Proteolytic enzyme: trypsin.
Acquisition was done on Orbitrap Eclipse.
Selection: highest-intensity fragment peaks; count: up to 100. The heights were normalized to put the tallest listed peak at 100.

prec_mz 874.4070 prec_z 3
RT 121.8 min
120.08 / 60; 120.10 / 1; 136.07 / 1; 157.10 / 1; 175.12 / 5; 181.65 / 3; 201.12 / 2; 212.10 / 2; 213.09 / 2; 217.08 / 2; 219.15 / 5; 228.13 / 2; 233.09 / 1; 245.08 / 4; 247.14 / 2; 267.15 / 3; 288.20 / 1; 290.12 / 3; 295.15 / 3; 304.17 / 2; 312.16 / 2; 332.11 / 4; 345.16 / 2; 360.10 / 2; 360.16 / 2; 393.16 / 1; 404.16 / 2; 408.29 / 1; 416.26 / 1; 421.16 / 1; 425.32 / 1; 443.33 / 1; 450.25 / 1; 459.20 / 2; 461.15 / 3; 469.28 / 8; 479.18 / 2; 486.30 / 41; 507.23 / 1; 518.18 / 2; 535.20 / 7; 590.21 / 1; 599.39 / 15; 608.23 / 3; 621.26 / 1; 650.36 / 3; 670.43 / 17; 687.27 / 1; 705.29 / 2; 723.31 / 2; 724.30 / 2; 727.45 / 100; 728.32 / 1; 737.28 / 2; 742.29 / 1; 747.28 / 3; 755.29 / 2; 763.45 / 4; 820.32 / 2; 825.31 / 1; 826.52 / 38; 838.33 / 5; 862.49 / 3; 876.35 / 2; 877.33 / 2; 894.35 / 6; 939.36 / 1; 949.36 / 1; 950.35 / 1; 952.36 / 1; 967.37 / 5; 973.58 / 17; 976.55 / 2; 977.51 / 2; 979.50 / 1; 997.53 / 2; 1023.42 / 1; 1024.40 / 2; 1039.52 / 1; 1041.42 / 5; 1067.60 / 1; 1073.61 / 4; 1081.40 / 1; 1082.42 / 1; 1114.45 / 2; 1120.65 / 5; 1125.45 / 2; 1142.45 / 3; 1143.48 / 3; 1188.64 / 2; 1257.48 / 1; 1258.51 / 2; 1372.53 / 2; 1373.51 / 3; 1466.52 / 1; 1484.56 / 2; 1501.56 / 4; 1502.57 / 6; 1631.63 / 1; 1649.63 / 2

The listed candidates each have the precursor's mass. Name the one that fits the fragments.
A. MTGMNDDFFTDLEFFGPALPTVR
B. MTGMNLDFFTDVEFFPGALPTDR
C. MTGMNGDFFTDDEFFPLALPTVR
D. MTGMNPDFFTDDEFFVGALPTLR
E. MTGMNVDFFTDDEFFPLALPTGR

D (MTGMNPDFFTDDEFFVGALPTLR). b and y ions matched to peaks: 5 for A, 5 for B, 5 for C, 19 for D and 6 for E.

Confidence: 99%
Fragment annotation: 120.08 [imm(F)], 157.10 [internal VG], 175.12 [y1], 212.10 [internal NP], 213.09 [internal PD], 217.08 [internal TD], 219.15 [internal FV-CO], 228.13 [internal VGA], 233.09 [b2], 245.08 [internal DE], 247.14 [internal FV], 267.15 [internal FF-CO], 288.20 [y2], 290.12 [b3], 295.15 [internal FF], 304.17 [internal FVG], 332.11 [internal TDD], 360.10 [internal DDE], 360.16 [internal PDF], 393.16 [a4], 404.16 [internal TGMN], 421.16 [b4], 461.15 [internal TDDE], 469.28 [y4-NH3], 479.18 [internal FTDD], 486.30 [y4], 507.23 [internal PDFF], 518.18 [b5-NH3], 535.20 [b5], 599.39 [y5], 670.43 [y6], 727.45 [y7], 747.28 [b7], 826.52 [y8], 876.35 [b8-H2O], 877.33 [b8-NH3], 894.35 [b8], 973.58 [y9], 1023.42 [b9-H2O], 1024.40 [b9-NH3], 1041.42 [b9], 1120.65 [y10], 1125.45 [b10-NH3], 1257.48 [b11], 1372.53 [b12], 1501.56 [b13], 1502.57 [b13 13C]